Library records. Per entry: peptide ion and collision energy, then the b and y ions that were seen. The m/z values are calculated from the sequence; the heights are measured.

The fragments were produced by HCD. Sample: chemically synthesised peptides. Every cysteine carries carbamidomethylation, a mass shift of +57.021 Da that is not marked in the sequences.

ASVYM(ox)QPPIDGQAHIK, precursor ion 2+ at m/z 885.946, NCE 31
147.113	2	y1
258.145	4	b3
260.197	2	y2
397.256	5	y3
421.208	6	b4
468.293	3	y4
538.298	12	y10²⁺
568.244	7	b5
653.373	22	y6
696.302	5	b6
757.377	2	y13²⁺
768.400	10	y7
881.484	2	y8
978.537	19	y9
1075.589	100	y10
1203.648	3	y11
1350.683	3	y12

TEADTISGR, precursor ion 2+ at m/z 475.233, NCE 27
231.098	64	b2
232.140	3	y2
302.135	8	b3
319.172	14	y3
417.162	4	b4
432.257	11	y4
518.209	2	b5
533.304	21	y5
648.331	28	y6
719.368	100	y7
848.411	4	y8

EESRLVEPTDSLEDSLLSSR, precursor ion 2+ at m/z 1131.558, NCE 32
175.119	17	y1
262.151	4	y2
349.183	6	y3
462.267	5	y4
502.226	14	b4
575.351	5	y5
615.310	6	b5
662.383	100	y6
678.836	3	b12²⁺
710.352	3	y13²⁺
714.378	14	b6
743.357	3	b13²⁺
777.410	15	y7
843.421	55	b7
906.453	4	y8
1002.516	86	y18²⁺
1019.537	3	y9
1041.521	2	b9
1067.037	22	y19²⁺
1106.569	89	y10
1156.548	74	b10
1221.596	6	y11
1243.580	4	b11
1356.664	4	b12
1419.696	59	y13
1485.707	8	b13
1548.739	16	y14
1600.734	40	b14
1647.807	12	y15
1687.766	3	b15
1760.891	9	y16
1800.850	2	b16
1913.934	3	b17

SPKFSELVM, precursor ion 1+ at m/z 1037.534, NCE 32
185.092	23	b2
313.187	49	b3
460.255	62	b4
547.287	26	b5
676.330	44	b6
789.414	100	b7
888.483	67	b8

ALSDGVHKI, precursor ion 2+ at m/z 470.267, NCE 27
132.102	2	y1
185.128	32	b2
260.197	9	y2
272.160	4	b3
378.206	19	y7²⁺
397.256	13	y3
404.719	2	b8²⁺
434.748	17	y8²⁺
496.324	2	y4
553.346	12	y5
668.373	11	y6
680.336	3	b7
755.405	100	y7
808.431	1	b8
868.489	3	y8

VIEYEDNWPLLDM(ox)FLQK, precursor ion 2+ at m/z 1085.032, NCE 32
147.113	5	y1
213.160	33	b2
275.171	10	y2
342.202	33	b3
388.255	9	y3
505.266	7	b4
535.324	9	y4
560.807	3	y9²⁺
634.308	5	b5
682.359	17	y5
749.335	6	b6
797.386	26	y6
863.378	7	b7
910.470	17	y7
1023.554	6	y8
1049.457	14	b8
1120.607	100	y9
1306.686	12	y10
1420.729	4	y11
1535.756	5	y12
1664.799	1	y13

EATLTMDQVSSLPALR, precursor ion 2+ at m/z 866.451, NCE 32
175.119	17	y1
201.087	11	b2
288.203	4	y2
302.135	34	b3
359.240	4	y3
415.219	6	b4
456.293	98	y4
516.266	6	b5
569.377	17	y5
647.307	2	b6
656.409	24	y6
743.441	100	y7
762.334	4	b7
842.509	45	y8
890.392	4	b8
970.568	39	y9
989.461	5	b9
1085.595	76	y10
1216.635	68	y11
1317.683	81	y12
1430.767	11	y13
1531.815	4	y14

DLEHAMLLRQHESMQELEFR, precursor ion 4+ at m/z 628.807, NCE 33
175.119	41	y1
226.119	8	y3²⁺
229.118	39	b2
322.187	58	y2
448.900	4	b11³⁺
451.230	74	y3
491.914	35	b12³⁺
495.220	15	b4
520.924	65	b13³⁺
540.287	4	b9²⁺
564.314	93	y4
564.605	4	b14³⁺
566.257	18	b5
604.316	18	b10²⁺
607.291	20	b15³⁺
672.846	28	b11²⁺
673.336	26	y16³⁺
693.357	100	y5
719.023	15	y17³⁺
737.367	38	b12²⁺
780.883	73	b13²⁺
821.415	47	y6
908.462	14	y14²⁺
910.433	19	b15²⁺
923.466	5	b8
952.456	16	y7
973.982	5	y15²⁺
1009.501	14	y16²⁺
1039.488	15	y8